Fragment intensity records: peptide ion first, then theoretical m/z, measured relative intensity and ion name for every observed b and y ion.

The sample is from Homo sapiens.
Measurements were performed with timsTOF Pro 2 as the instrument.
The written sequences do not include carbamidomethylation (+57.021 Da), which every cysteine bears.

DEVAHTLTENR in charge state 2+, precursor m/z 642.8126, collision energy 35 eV
(344.145, 536) b3;
(415.182, 1000) b4;
(418.204, 357) y3;
(519.252, 544) y4;
(552.241, 455) b5;
(632.336, 277) y5;
(653.289, 80) b6;
(733.384, 616) y6;
(766.373, 491) b7;
(870.443, 527) y7;
(941.480, 554) y8;
(1040.548, 303) y9

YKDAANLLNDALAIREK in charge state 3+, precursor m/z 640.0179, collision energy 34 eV
(407.193, 340) b3;
(515.288, 653) y9^2;
(545.341, 1000) y4;
(616.378, 431) y5;
(663.310, 222) b6;
(729.462, 181) y6;
(756.431, 549) y14^2;
(776.394, 333) b7;
(800.499, 438) y7;
(813.944, 514) y15^2;
(889.478, 375) b8;
(915.526, 292) y8;
(1029.569, 667) y9;
(1142.653, 181) y10;
(1189.585, 139) b11;
(1255.737, 194) y11

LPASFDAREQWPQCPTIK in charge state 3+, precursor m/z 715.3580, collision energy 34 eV
(260.197, 377) y2;
(282.181, 656) b3;
(369.213, 524) b4;
(422.223, 680) y7^2;
(618.328, 746) y5;
(631.309, 680) b6;
(651.317, 1000) b11^2;
(746.387, 426) y6;
(757.383, 918) y12^2;
(763.873, 942) b13^2;
(814.896, 615) y13^2;
(843.439, 475) y7;
(931.946, 656) y15^2;
(967.465, 254) y16^2;
(987.489, 500) b9;
(1015.991, 951) y17^2;
(1115.548, 467) b10;
(1301.627, 697) b11

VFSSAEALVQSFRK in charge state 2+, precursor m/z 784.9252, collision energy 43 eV
(334.176, 877) b3;
(450.282, 558) y3;
(537.314, 541) y4;
(665.373, 926) y5;
(692.325, 729) b7;
(764.441, 877) y6;
(805.409, 344) b8;
(877.525, 959) y7;
(904.477, 574) b9;
(948.562, 1000) y8;
(1032.536, 262) b10;
(1077.605, 377) y9;
(1148.642, 295) y10;
(1235.674, 500) y11;
(1322.706, 197) y12;
(1422.738, 672) b13